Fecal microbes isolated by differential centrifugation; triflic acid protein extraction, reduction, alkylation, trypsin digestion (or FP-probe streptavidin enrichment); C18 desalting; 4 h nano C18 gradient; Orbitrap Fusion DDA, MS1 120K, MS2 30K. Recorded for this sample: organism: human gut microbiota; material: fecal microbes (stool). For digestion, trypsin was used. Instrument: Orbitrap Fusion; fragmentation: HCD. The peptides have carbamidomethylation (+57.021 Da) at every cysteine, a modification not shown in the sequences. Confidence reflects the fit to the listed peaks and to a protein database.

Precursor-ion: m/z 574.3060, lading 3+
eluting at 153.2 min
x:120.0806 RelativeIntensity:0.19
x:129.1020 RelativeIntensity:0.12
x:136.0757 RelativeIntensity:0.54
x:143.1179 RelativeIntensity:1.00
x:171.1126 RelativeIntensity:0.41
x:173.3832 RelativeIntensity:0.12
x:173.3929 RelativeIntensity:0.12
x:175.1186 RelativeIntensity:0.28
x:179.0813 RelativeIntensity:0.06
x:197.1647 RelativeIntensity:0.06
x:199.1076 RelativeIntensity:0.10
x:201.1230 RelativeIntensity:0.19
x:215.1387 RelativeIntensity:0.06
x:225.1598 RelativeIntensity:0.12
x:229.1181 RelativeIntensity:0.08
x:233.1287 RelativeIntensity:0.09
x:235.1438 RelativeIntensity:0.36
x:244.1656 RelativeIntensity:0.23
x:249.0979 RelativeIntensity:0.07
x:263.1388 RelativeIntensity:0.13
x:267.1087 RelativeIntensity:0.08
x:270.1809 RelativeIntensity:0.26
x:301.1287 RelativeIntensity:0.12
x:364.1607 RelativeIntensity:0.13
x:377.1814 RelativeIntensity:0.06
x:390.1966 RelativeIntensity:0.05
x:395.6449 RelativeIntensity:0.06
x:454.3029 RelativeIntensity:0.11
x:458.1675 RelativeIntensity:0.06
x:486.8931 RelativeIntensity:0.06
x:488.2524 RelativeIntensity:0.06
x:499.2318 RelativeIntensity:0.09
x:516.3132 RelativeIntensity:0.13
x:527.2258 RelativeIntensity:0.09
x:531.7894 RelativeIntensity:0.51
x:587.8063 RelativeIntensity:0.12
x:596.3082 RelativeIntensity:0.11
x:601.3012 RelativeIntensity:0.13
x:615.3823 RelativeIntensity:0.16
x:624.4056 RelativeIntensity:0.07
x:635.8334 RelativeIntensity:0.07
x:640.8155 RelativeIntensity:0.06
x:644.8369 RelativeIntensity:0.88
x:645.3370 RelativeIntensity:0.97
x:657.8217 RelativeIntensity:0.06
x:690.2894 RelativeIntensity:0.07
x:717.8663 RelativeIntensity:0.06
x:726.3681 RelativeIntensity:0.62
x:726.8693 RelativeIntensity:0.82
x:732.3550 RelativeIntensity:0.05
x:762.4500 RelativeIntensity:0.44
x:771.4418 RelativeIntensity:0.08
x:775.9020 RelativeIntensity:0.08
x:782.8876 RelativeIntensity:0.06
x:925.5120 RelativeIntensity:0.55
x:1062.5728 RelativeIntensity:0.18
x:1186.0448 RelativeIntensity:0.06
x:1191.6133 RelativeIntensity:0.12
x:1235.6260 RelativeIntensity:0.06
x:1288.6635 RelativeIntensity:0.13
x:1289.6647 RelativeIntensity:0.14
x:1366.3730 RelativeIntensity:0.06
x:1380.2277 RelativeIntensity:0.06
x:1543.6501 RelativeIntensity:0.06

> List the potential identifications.
GLVYPEHYFVEVLR
Match confidence: 99%

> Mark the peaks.
175.1186 is y1, 516.3132 is y4, 615.3823 is y5, 762.4500 is y6, 925.5120 is y7, 1062.5728 is y8, 531.7894 is y8^2+, 1191.6133 is y9, 596.3082 is y9^2+, 1288.6635 is y10, 644.8369 is y10^2+, 726.3681 is y11^2+, 775.9020 is y12^2+, 171.1126 is b2, 270.1809 is b3, 635.8334 is y10-18^2+, 143.1179 is a2, 201.1230 is int(VE-28), 229.1181 is int(VE), 235.1438 is int(VY-28), 249.0979 is int(EH-18), 263.1388 is int(VY), 267.1087 is int(EH), 301.1287 is int(HY), 364.1607 is int(PEH), 527.2258 is int(YPEH), 120.0806 is F immonium, 136.0757 is Y immonium, 645.3370 is y10^2+ isotope, 726.8693 is y11^2+ isotope, 1289.6647 is y10 isotope

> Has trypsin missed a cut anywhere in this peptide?
Zero missed sites.